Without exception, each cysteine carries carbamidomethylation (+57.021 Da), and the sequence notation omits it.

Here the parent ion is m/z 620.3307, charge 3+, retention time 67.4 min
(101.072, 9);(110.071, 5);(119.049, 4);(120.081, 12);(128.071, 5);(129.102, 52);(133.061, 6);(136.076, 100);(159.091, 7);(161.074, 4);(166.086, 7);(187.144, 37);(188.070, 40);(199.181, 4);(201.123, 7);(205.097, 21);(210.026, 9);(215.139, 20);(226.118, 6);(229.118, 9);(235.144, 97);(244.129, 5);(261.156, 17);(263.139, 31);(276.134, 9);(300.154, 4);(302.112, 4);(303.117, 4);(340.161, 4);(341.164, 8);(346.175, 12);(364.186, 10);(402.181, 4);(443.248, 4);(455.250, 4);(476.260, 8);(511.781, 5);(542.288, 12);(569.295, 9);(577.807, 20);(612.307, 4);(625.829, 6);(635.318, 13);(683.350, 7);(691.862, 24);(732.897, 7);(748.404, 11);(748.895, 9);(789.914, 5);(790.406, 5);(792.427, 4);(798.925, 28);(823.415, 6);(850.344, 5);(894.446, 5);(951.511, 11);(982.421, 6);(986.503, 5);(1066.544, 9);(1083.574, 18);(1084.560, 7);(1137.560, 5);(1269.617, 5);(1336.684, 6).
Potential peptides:
1) YVTIIDAPGHRDFIKN 0.99
Formula: C85H131N23O24
Monoisotopic mass: 1857.9737 Da
Error: -1.9 ppm
Share of listed intensity explained: 64%
Bonds covered: 8 of 15
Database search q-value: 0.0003
Cleavage: one end was not made by the enzyme
Residues the ladder does not order: Y1-V2, P8-I14
Peaks accounted for: 133.061: y1; 261.156: y2; 1083.574: y9; 542.288: y9 2+; 577.807: y10 2+; 635.318: y11 2+; 691.862: y12 2+; 748.404: y13 2+; 798.925: y14 2+; 263.139: b2; 364.186: b3; 244.129: y2-NH3; 1066.544: y9-NH3; 569.295: y10-NH3 2+; 683.350: y12-NH3 2+; 789.914: y14-H2O 2+; 790.406: y14-NH3 2+; 346.175: b3-H2O; 235.144: a2; 187.144: internal TI-CO; 201.123: internal VT; 215.139: internal TI; 226.118: internal APG; 229.118: internal ID; 300.154: internal IDA; 443.248: internal TIID; 110.071: immonium H; 120.081: immonium F; 136.076: immonium Y

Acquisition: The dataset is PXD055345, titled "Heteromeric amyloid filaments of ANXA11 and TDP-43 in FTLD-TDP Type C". Source organism: Homo sapiens. The sample: material: prefrontal cortex, sarkosyl-insoluble filament extract; clinical group: FTLD-TDP type C; extract: sarkosyl-insoluble, chymotrypsin digest; fraction: 1. The proteins were cleaved with chymotrypsin. Peptides were fragmented with HCD and the spectra were recorded on Q Exactive Plus.